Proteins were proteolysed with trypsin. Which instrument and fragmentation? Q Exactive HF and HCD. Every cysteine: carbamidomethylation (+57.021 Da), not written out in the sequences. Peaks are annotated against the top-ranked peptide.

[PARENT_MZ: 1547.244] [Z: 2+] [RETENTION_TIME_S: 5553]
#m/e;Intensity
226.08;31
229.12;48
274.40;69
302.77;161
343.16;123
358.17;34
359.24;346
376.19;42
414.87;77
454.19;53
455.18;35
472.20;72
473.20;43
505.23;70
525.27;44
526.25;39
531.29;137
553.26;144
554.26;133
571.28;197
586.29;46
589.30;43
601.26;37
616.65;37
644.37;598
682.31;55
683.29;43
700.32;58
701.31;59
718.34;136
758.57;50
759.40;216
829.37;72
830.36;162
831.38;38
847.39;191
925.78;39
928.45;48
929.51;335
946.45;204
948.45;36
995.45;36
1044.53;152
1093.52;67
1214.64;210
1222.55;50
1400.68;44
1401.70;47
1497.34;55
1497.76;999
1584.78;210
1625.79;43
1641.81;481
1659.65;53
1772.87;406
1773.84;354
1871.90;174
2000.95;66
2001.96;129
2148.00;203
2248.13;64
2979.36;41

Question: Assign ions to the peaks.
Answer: y3 +ALR 359.24; y5 +GD 531.29; y6 +L 644.37; y7 +D 759.40; y9 +AV 929.51; y10 +D 1044.53; y12 +GI 1214.64; y14 +GE 1400.68; y15 +P 1497.76; y16 +S 1584.78; y17 +G 1641.81; y18 +M 1772.87; y19 +V 1871.90; y20 +E 2000.95; y21 +F 2148.00; b2 +EV 229.12; b4 +EN 472.20; b5 +V 571.28; b6 +E 700.32; b7 +F 847.39; b8 +V 946.45; b9 +F 1093.52; b10 +E 1222.55; b4-H2O 454.19; b4-NH3 455.18; b5-H2O 553.26; b5-NH3 554.26; b6-H2O 682.31; b6-NH3 683.29; b7-H2O 829.37; b7-NH3 830.36; b8-H2O 928.45; internal VEN 343.16; internal VEF 376.19; y20 M+1 2001.96

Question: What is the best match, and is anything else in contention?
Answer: EVENVEFVFEVMGSPGEGIDAVDLGDALR
Match confidence: 99%
Next best: none close

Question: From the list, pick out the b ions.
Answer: b2, b4, b5, b6, b7, b8, b9 and b10.

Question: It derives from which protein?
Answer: Myosin light chain alkali (Mlc1, P06742), residues 8 to 36 (not unique: other genes encoding it, 1).

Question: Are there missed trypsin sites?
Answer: None were missed.